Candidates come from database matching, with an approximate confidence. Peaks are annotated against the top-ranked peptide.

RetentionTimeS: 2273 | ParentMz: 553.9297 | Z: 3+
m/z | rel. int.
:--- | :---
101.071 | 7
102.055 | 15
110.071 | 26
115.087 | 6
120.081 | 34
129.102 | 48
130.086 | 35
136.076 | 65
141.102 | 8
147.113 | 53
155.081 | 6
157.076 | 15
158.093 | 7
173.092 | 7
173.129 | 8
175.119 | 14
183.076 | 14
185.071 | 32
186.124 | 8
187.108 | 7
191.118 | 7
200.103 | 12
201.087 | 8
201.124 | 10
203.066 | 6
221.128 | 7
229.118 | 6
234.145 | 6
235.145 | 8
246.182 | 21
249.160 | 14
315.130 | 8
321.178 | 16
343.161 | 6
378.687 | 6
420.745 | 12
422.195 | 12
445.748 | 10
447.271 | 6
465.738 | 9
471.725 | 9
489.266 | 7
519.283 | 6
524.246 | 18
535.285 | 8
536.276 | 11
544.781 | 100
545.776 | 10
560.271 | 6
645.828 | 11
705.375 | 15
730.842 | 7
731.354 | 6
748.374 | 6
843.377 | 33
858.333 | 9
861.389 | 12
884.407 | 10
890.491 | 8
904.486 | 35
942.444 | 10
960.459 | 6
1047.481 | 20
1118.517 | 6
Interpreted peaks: y1 +K (147.113), y4 +SRG (447.271), y6 +WD (748.374), y9 +PSD (1047.481), y9^2+ (524.246), y10 +A (1118.517), y13^2+ +DLN (730.842), b2 +AQ (200.103), b3 +D (315.130), y1-H2O (129.102), y1-NH3 (130.086), y2-H2O (186.124), y2-NH3 (187.108), y6-NH3 (731.354), b2-NH3 (183.076), internal DLN (343.161), imm(Q) (101.071)
Candidate: AQDLNAPSDWDSRGK (0.98)
Chemical formula: C69H106N22O26
Precursor mass error: +1.4 ppm
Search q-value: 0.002
Protein's organism: Homo sapiens
Order taken from the database: A1-Q2, L4-N5, P7-D9, W10-D11, S12-G14

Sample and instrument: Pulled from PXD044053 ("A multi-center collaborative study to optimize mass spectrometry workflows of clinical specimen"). Origin (species): Homo sapiens. enzyme=trypsin. MS2 fragmentation method: HCD.